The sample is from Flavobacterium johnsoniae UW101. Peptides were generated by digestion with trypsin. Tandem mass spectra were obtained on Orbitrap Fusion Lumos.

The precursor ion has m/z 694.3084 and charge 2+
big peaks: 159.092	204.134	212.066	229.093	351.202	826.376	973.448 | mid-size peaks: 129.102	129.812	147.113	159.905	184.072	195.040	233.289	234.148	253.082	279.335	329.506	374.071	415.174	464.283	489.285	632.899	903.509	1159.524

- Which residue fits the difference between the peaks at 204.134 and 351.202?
  The gap equals 147.068 and corresponds to phenylalanine (F), which has a residue mass of 147.068.

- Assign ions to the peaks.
  129.10 → y1-H2O
147.11 → y1
159.09 → Imm-W
204.13 → y2
212.07 → b2-NH3
229.09 → b2
351.20 → y3
415.17 → b3
464.28 → y4
826.38 → y7
973.45 → y8
1159.52 → y9

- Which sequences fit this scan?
  NNWFSC[+57.0215]DIFGK
Probability correct: 99%

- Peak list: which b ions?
  b2 and b3.

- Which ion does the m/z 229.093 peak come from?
  The peak at m/z 229.093 comes from b2, that is, the first 2 residues (NN), charge 1+.

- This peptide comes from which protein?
  Glutamine cyclotransferase (Fjoh_1483, A5FJV3), residues 183 to 193.

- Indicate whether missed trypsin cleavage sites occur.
  No missed sites.